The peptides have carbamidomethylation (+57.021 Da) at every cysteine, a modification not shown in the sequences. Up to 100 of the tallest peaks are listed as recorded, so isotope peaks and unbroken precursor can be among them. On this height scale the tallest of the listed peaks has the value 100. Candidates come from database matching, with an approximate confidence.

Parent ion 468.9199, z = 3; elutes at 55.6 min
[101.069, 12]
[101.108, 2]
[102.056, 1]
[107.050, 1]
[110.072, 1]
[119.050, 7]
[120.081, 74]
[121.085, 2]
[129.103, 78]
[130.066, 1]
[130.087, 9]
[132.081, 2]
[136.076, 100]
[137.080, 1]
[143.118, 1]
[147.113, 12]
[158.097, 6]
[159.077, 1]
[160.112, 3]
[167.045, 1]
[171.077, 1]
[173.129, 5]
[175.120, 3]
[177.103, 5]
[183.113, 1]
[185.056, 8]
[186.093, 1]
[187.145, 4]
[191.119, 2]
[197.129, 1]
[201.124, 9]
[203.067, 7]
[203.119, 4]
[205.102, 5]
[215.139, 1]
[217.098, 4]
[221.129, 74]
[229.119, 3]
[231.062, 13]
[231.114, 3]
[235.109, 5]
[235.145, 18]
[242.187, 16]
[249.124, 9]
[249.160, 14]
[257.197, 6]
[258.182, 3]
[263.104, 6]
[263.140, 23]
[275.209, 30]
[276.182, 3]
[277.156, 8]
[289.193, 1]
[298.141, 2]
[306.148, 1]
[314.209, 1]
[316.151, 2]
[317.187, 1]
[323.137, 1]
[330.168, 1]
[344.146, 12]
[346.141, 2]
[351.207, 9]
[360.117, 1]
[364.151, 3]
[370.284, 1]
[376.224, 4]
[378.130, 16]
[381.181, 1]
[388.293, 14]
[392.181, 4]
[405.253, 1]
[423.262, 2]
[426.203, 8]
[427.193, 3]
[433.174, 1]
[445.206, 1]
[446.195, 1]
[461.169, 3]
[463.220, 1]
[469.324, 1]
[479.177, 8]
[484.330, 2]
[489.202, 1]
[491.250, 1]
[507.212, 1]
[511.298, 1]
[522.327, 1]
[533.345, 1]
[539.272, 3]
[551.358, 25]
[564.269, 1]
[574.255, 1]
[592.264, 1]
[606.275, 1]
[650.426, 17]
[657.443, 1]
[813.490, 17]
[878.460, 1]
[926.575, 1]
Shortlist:
#1 TFDDLYVYLKK | firm
Modifications: none | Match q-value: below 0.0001 | Protein: Extracellular solute-binding protein (HMPREF9195_01649, A0AA87TEN7) | Position in protein: 185-195 | Stretches of unproven order: T1-F2
Assignments:
imm. K	101.108
imm. F	120.081
imm. F iso1	121.085
y1-H2O	129.103
y1-NH3	130.087
imm. Y	136.076
imm. Y iso1	137.080
y1	147.113
int. DL-CO	201.124
int. DD-CO	203.067
a2	221.129
int. DL	229.119
int. DD	231.062
b2-H2O	231.114
int. FD-CO	235.109
int. YV-CO	235.145
int. LK	242.187
b2	249.124
int. LY-CO	249.160
y2-H2O	257.197
y2-NH3	258.182
int. FD	263.104
int. YV	263.140
y2	275.209
y4 2+	276.182
int. LY	277.156
int. DDL	344.146
b3-H2O	346.141
b3	364.151
y3-H2O	370.284
int. LYV	376.224
int. FDD	378.130
y3	388.293
int. DLY	392.181
int. YLK	405.253
int. YVY	426.203
b4-H2O	461.169
b4	479.177
int. DLYV	491.250
int. DDLY	507.212
y4-H2O	533.345
y4	551.358
a5	564.269
b5-H2O	574.255
b5	592.264
y5	650.426
y6	813.490
y7	926.575

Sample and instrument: Conditions of this sample: material: cell pellet. The digest was prepared with trypsin. The mass spectrometer used for acquisition was Q Exactive.